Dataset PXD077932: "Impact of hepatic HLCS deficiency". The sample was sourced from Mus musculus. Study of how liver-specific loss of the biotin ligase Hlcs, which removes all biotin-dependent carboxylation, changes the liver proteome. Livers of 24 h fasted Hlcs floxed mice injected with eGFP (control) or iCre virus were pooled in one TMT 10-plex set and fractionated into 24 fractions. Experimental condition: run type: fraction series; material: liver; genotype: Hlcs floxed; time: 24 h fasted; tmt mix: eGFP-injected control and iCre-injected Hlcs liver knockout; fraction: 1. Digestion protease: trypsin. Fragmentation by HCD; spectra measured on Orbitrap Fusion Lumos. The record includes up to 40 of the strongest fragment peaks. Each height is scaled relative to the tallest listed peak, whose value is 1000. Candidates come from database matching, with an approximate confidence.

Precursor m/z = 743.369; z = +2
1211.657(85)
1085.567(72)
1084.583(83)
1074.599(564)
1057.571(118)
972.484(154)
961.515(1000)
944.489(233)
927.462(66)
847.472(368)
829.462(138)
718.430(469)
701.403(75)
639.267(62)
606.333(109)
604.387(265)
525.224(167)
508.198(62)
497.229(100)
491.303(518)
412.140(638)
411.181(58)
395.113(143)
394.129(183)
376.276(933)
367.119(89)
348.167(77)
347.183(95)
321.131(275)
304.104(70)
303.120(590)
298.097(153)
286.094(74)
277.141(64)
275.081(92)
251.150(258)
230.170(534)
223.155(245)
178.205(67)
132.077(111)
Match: NC(+57.02)HLNENIDK(+229.16) [99%]
Mods: carbamidomethylation on C2 and a TMT 6/10/11-plex tag on K10
Chemical formula: C58[13C]4H101N18[15N]O21S
Monoisotopic mass: 1484.7245 Da
Intensity explained: 80%
Cleavages seen: 8 of 9
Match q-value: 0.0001
Fragment ions: 223.155 -> internal HL-CO | 230.170 -> tag ion | 251.150 -> internal HL | 275.081 -> b2 | 298.097 -> internal C(+57.02)H | 376.276 -> y1 | 394.129 -> b3-H2O | 395.113 -> b3-NH3 | 411.181 -> internal C(+57.02)HL | 412.140 -> b3 | 491.303 -> y2 | 497.229 -> a4 | 508.198 -> b4-NH3 | 525.224 -> b4 | 604.387 -> y3 | 606.333 -> y8^2 | 639.267 -> b5 | 701.403 -> y4-NH3 | 718.430 -> y4 | 829.462 -> y5-H2O | 847.472 -> y5 | 944.489 -> y6-NH3 | 961.515 -> y6 | 1057.571 -> y7-NH3 | 1074.599 -> y7 | 1211.657 -> y8